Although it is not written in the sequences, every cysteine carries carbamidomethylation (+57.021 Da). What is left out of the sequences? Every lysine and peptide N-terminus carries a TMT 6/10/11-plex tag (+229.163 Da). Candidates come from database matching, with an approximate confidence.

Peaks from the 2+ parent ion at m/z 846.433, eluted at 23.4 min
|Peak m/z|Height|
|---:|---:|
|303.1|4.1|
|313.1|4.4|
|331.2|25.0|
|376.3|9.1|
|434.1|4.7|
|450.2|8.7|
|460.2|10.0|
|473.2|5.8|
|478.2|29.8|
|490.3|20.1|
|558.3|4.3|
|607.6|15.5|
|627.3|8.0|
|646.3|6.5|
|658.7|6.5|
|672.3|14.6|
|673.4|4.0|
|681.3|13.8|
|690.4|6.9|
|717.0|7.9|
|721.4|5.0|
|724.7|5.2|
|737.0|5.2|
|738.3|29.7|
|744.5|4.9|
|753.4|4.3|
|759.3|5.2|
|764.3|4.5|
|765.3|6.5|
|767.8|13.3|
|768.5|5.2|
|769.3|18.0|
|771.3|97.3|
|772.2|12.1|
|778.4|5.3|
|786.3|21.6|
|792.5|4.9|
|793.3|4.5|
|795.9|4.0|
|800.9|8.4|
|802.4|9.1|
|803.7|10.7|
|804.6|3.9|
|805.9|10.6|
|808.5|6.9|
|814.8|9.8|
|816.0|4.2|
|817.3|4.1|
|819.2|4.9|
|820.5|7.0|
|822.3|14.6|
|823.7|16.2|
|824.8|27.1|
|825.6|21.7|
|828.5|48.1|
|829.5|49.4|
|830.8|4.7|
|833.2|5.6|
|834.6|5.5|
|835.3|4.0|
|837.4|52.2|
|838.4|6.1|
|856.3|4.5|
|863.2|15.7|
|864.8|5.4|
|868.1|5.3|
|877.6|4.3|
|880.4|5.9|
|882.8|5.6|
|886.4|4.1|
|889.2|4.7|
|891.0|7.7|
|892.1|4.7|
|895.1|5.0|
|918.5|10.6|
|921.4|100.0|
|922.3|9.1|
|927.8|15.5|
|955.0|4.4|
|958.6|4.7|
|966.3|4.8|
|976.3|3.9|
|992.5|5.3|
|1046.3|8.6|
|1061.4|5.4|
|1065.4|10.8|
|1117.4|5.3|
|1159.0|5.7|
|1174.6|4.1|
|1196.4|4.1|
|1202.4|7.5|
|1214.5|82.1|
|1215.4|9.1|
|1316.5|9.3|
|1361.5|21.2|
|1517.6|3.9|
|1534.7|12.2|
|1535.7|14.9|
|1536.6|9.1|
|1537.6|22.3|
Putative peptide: TFPACDGSHNK
Estimated probability: 0.99
Modified residues: only the fixed ones
Chemical formula: C67[13C]8H116N18[15N]2O22S
Share of listed intensity explained: 47%
Bond coverage: 9 of 10
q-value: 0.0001
Protein: CDGSH iron-sulfur domain-containing protein 2 (CISD2, Q8N5K1)
Organism: Homo sapiens
Neutral mass: 1690.851 Da
Labelled peaks: 303.1 -> a1, 331.2 -> b1, 376.3 -> y1, 450.2 -> a2, 460.2 -> b2-18, 473.2 -> y2-17, 478.2 -> b2, 490.3 -> y2, 627.3 -> y3, 646.3 -> b4, 672.3 -> y10-18(2+), 681.3 -> y10(2+), 753.4 -> y5-18, 771.3 -> y5, 772.2 -> y5+i, 778.4 -> a5, 837.4 -> prec-18(2+), 886.4 -> y6, 921.4 -> b6, 922.3 -> b6+i, 1046.3 -> y7, 1065.4 -> b8, 1117.4 -> y8, 1202.4 -> b9, 1214.5 -> y9, 1215.4 -> y9+i, 1316.5 -> b10, 1361.5 -> y10

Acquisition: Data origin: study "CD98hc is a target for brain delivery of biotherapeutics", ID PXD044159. This one is from Homo sapiens. Cleaved with trypsin. Spectra from Orbitrap Fusion, fragmentation method CID. Fragment tolerance: 0.5 m/z.